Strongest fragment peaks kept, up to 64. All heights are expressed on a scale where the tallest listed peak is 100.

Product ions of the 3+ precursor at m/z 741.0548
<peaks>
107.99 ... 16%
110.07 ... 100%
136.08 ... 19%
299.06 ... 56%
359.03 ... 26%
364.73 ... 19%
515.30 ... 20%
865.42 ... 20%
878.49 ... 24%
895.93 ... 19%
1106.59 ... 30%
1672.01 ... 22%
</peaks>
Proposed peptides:
#1 (+229.16)-VGEVTYVEHLMDGEGK(+229.16) - fairly high, 90%
Formula: C92[13C]8H159N21[15N]2O31S
Explained intensity: 57%
Backbone bonds with an ion: 4 of 15
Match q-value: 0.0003
Protein match: Heterogeneous nuclear ribonucleoprotein M (hnrnpm, F1R2E0)
Location: 72-87
Measured neutral mass: 2220.143 Da
Order taken from the database: V1-E3, V4-Y6, V7-E8, H9-L10, M11-K16
Marked peaks:
| m/z | ion |
|---|---|
| 110.07 | immonium H |
| 136.08 | immonium Y |
| 515.30 | b3 |
| 865.42 | y6 |
| 878.49 | b6 |
| 1106.59 | b8 |

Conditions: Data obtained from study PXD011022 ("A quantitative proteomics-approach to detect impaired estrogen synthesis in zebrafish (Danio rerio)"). Taxonomy: Danio rerio. The sample was digested using trypsin. Data acquired on Q Exactive.